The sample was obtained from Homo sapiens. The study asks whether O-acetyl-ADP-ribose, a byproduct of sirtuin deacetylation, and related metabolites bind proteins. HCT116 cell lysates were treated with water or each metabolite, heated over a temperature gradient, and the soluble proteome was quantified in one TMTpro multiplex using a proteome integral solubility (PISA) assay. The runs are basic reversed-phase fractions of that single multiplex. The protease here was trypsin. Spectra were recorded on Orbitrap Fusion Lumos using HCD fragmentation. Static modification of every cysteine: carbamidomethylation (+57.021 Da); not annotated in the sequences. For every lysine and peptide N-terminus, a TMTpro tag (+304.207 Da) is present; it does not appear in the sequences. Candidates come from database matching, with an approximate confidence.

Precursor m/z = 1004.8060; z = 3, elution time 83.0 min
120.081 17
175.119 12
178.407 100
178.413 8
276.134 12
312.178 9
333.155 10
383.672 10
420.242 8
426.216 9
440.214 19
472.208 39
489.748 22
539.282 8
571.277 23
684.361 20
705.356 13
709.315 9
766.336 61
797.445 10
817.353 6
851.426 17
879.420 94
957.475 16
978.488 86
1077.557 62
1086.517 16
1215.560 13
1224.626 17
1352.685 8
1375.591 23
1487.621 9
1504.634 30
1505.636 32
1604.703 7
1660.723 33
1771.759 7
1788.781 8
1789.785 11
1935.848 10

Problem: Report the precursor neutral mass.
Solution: (m/z − 1.00728) × 3 = 3011.396 Da.

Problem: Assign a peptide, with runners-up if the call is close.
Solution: {"DCEGIVVFQGVECEECLLVCHR": "very strong"}

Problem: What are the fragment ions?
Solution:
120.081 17 imm. F
175.119 12 y1
178.407 100 unassigned
178.413 8 unassigned
276.134 12 int. FQ
312.178 9 y2
333.155 10 int. FQG
383.672 10 unassigned
420.242 8 b1
426.216 9 unassigned
440.214 19 unassigned
472.208 39 y3
489.748 22 unassigned
539.282 8 unassigned
571.277 23 y4
684.361 20 y5
705.356 13 unassigned
709.315 9 b3
766.336 61 b4
797.445 10 y6
817.353 6 unassigned
851.426 17 a5
879.420 94 b5
957.475 16 y7
978.488 86 b6
1077.557 62 b7
1086.517 16 y8
1215.560 13 y9
1224.626 17 b8
1352.685 8 b9
1375.591 23 y10
1487.621 9 unassigned
1504.634 30 y11
1505.636 32 y11 13C
1604.703 7 unassigned
1660.723 33 y13
1771.759 7 y14-17
1788.781 8 y14
1789.785 11 y14 13C
1935.848 10 y15

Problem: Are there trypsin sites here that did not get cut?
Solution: No missed sites.

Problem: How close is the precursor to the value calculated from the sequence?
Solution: theoretical_mz=1004.8051; error=+0.9 ppm.

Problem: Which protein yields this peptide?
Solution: Rho GTPase-activating protein 29 (ARHGAP29, Q52LW3), residues 626 to 647.